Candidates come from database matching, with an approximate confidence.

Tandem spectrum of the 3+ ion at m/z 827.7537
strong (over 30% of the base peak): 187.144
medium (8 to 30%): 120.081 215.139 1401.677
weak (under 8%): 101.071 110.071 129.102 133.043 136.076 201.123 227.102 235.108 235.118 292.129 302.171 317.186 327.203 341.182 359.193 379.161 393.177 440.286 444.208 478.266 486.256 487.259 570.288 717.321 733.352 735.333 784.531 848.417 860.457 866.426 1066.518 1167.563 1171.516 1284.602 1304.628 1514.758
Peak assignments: 570.288 y5, 733.352 y6, 1066.518 y9, 1167.563 y10, 1304.628 y11, 1401.677 y12, 1514.758 y13, 215.139 b2, 302.171 b3, 359.193 b4, 341.182 b4-H2O, 187.144 a2, 201.123 LS internal, 235.108 FS internal, 235.118 PH internal, 292.129 SGF internal, 379.161 SGFS internal, 110.071 H immonium, 120.081 F immonium, 136.076 Y immonium
Candidate: TLSGFSSTSVLPHTGYIYHSDIV (confidence 90%)
Modifications: none; Monoisotopic mass: 2480.2224 Da; Mass error: +6.8 ppm; Bonds covered: 10 of 22; Protein: U4/U6 small nuclear ribonucleoprotein Prp31 (PRPF31, Q8WWY3); Protein's organism: Homo sapiens; Measured neutral mass: 2480.239 Da; Order taken from the database: T1-L2, F5-V10, G15-I17, H19-V23

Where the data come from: The sample comes from Homo sapiens. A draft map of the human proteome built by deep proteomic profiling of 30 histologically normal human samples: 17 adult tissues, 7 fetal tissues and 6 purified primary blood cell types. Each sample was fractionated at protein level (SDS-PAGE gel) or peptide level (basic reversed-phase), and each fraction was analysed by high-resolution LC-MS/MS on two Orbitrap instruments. Experimental condition: clinical group: histologically normal; time: adult; material: CD4+ T cells; extract: basic reversed-phase peptide fractionation; method: basic reversed-phase fractionation, LTQ Orbitrap Velos; fraction: 13. How were the ions fragmented? By HCD.